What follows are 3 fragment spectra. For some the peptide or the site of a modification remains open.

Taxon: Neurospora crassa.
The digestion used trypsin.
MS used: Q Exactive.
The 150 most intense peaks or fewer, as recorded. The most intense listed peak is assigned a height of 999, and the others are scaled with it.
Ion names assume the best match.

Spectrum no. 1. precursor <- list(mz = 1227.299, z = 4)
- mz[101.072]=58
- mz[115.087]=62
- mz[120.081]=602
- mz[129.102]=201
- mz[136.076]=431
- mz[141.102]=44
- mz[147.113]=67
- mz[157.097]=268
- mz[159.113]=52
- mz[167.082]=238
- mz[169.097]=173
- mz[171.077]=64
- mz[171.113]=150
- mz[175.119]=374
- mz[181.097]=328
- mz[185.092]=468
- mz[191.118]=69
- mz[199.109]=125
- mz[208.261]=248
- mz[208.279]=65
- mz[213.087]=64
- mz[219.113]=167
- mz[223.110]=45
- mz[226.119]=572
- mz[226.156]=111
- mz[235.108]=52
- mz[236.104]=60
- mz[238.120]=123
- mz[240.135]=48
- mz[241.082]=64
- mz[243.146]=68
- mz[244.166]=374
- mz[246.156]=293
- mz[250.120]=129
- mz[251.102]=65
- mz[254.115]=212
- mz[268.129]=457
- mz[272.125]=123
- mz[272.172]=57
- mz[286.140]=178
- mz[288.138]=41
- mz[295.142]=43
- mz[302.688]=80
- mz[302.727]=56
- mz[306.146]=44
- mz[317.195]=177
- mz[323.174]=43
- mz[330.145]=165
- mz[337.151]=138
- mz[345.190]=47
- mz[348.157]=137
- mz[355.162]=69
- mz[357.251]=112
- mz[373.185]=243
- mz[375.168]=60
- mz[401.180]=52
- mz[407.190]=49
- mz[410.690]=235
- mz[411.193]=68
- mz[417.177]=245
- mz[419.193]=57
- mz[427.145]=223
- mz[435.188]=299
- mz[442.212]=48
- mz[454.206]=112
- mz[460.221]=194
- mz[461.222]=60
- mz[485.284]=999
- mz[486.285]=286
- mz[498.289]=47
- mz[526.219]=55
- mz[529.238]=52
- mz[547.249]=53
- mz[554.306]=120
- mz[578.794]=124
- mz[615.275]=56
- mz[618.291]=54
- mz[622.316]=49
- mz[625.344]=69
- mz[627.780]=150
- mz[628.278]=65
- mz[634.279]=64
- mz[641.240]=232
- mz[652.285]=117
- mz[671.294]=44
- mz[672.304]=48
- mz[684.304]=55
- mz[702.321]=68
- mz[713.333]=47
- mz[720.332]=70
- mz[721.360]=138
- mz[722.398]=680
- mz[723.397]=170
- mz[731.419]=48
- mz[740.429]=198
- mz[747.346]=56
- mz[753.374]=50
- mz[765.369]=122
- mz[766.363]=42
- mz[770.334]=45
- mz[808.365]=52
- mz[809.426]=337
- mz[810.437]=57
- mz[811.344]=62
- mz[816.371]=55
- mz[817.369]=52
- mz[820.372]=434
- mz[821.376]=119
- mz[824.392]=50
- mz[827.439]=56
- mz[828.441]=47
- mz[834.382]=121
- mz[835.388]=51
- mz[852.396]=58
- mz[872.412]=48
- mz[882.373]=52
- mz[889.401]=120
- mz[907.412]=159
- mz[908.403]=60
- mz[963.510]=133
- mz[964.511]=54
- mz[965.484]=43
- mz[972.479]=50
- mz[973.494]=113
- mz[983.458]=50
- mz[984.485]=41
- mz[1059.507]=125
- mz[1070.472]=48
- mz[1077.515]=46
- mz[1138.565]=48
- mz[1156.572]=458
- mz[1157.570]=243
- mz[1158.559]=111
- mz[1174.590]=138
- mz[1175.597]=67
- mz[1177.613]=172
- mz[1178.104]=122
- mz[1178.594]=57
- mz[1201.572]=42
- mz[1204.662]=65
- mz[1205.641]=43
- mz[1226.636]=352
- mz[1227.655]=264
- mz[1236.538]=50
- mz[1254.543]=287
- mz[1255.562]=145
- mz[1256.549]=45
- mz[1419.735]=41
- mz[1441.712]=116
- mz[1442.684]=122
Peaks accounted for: no ion series assigned
Peptide call: unknown

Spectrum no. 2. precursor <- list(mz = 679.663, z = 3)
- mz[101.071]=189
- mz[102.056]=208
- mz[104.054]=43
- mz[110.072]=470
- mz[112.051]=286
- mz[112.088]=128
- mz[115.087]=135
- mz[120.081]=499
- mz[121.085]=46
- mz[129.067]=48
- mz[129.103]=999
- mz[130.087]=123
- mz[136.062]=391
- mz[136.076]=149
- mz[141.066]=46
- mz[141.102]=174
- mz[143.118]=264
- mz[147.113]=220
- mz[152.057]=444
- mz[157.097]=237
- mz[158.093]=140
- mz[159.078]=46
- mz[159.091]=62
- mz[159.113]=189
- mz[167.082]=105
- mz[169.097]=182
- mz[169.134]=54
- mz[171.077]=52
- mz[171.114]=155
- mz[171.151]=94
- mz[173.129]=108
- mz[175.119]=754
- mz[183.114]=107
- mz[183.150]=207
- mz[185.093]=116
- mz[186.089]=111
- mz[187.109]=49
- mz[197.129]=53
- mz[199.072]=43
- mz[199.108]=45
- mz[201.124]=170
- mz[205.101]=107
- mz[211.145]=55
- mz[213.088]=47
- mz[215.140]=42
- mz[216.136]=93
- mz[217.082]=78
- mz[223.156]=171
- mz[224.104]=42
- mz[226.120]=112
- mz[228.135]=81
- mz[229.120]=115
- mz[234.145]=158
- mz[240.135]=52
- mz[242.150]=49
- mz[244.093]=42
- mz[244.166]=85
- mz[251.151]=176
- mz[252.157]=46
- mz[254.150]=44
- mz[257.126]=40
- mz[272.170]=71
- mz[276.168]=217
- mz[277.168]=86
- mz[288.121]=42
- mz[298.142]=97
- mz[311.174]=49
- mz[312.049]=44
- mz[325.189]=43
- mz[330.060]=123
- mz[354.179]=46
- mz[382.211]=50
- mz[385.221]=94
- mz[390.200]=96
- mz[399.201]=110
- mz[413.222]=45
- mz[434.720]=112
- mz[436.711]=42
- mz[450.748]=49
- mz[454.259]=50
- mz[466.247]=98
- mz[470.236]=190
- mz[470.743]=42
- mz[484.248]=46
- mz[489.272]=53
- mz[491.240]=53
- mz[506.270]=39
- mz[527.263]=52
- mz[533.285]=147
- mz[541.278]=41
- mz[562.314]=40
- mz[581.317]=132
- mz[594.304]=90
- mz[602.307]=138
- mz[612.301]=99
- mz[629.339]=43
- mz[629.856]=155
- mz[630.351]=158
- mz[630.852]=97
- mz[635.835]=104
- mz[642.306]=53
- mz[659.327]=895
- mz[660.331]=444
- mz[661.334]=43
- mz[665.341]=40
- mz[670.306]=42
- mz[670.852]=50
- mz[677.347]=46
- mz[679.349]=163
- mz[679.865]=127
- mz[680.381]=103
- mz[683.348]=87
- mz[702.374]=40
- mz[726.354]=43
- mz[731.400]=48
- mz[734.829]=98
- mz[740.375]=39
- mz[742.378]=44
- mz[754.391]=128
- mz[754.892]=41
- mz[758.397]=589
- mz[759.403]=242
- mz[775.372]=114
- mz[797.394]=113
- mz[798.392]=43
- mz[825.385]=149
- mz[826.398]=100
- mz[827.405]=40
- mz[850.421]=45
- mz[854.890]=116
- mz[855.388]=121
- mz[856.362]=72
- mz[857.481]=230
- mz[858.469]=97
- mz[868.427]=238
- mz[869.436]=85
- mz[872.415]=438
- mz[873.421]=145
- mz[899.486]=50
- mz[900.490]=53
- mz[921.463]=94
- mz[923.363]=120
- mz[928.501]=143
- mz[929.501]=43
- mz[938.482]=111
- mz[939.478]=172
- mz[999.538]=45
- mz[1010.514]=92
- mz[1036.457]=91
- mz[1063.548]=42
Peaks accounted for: no ion series assigned
Peptide call: no peptide assigned

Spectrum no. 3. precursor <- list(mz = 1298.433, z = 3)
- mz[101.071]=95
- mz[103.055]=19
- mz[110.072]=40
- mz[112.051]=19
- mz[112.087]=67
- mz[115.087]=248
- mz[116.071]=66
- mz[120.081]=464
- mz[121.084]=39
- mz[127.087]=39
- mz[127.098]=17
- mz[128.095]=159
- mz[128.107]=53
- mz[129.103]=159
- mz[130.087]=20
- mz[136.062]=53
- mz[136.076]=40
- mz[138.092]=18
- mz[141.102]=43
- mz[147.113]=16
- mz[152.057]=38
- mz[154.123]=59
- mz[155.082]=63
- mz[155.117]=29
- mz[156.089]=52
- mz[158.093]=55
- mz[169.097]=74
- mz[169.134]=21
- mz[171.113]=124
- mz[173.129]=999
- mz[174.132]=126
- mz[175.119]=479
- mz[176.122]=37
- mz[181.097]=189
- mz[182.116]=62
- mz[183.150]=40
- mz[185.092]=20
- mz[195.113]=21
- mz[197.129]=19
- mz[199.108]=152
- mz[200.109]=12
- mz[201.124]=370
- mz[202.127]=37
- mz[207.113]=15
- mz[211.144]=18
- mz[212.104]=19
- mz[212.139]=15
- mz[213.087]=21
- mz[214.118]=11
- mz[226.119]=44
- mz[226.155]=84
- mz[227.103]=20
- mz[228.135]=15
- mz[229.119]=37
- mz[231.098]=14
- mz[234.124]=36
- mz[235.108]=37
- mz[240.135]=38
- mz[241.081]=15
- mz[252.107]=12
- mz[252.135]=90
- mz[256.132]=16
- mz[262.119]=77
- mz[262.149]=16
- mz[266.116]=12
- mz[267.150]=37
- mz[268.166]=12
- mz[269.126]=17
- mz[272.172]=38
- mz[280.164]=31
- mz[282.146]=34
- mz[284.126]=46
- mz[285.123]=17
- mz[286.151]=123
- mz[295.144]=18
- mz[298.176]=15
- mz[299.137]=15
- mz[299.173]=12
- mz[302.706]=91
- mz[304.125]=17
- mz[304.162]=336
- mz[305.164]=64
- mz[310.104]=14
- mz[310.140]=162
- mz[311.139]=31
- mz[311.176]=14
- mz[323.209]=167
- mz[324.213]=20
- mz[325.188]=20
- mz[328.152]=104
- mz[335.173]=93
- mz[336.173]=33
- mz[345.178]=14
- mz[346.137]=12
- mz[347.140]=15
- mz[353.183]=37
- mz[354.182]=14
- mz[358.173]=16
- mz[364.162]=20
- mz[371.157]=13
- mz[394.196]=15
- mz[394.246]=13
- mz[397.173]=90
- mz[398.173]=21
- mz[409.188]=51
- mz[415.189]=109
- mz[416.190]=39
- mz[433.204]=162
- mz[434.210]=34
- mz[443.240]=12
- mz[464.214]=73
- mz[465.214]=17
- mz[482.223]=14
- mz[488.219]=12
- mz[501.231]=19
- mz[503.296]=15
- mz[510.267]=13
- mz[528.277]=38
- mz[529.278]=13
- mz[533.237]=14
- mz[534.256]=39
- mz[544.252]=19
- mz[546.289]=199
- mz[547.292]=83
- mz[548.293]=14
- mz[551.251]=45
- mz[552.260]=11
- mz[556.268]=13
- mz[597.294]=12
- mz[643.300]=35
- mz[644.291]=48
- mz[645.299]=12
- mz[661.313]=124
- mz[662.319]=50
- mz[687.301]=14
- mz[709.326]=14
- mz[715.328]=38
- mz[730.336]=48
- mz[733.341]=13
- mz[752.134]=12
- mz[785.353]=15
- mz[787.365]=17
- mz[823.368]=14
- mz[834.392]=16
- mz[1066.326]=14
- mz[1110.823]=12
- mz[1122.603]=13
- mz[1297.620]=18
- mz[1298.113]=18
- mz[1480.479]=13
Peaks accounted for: no ion series assigned
Peptide call: not identified